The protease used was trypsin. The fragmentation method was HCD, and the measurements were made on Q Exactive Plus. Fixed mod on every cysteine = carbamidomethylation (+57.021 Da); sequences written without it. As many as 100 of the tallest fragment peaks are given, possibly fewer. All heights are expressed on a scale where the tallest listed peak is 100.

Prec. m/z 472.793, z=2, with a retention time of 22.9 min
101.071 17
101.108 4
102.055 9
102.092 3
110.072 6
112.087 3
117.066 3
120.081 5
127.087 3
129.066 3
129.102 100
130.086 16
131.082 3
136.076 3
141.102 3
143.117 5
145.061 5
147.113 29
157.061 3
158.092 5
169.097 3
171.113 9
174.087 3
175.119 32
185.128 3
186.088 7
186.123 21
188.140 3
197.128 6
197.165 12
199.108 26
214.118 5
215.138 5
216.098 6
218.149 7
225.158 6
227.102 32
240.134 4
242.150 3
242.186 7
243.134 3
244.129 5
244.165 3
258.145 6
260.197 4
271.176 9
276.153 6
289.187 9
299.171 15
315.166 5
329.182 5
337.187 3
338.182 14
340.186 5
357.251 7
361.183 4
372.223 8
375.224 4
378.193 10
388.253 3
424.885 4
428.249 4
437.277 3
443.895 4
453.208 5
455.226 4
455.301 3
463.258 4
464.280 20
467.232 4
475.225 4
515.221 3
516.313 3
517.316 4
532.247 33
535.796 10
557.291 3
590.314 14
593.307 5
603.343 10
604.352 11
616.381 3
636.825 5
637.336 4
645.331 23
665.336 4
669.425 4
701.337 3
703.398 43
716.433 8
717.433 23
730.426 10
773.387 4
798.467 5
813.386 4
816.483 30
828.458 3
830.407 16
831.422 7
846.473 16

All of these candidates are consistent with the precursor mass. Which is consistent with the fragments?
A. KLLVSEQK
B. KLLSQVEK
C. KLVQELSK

Candidate B. Matched b and y ions by option: 6 for A, 9 for B and 5 for C.

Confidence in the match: 0.99
Labelled peaks: 101.071 [Q immonium], 101.108 [a1], 102.055 [E immonium], 129.102 [y1-H2O], 130.086 [y1-NH3], 147.113 [y1], 225.158 [b2-NH3], 242.186 [b2], 258.145 [y2-H2O], 276.153 [y2], 315.166 [SQV internal], 329.182 [LSQ internal], 375.224 [y3], 428.249 [LSQV internal], 464.280 [parent-NH3(2+)], 590.314 [y5], 669.425 [b6], 703.398 [y6], 798.467 [b7], 816.483 [y7]